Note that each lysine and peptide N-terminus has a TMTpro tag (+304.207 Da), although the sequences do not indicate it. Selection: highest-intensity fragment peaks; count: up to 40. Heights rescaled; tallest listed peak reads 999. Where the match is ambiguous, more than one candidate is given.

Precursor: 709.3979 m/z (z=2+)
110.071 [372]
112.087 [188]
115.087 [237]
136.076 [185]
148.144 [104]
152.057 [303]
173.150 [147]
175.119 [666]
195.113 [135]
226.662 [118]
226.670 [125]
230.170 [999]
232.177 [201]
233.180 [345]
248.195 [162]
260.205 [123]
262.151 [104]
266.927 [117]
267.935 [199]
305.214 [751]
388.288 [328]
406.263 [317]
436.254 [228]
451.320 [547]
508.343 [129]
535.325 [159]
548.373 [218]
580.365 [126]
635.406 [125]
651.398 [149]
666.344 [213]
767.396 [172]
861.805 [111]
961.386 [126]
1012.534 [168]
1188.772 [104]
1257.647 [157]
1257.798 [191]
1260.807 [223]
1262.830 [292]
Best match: TMETAEK 98%
PTMs: only the fixed ones
Formula: C48[13C]14H106N10[15N]4O20S
Precursor error: +2.3 ppm
Matched intensity: 25%
Backbone bonds with an ion: 5 of 6
Organism: Homo sapiens
Peak identities:
mz,ion
305.214,intact tag
406.263,b1
451.320,y1
580.365,y2
651.398,y3
666.344,b3
767.396,b4
1012.534,y6

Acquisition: The sample originates from Homo sapiens. The sample: strain: LNCaP; material: nuclear lysate. The proteins underwent trypsin digestion. Instrument: Orbitrap Exploris 480; fragmentation: HCD.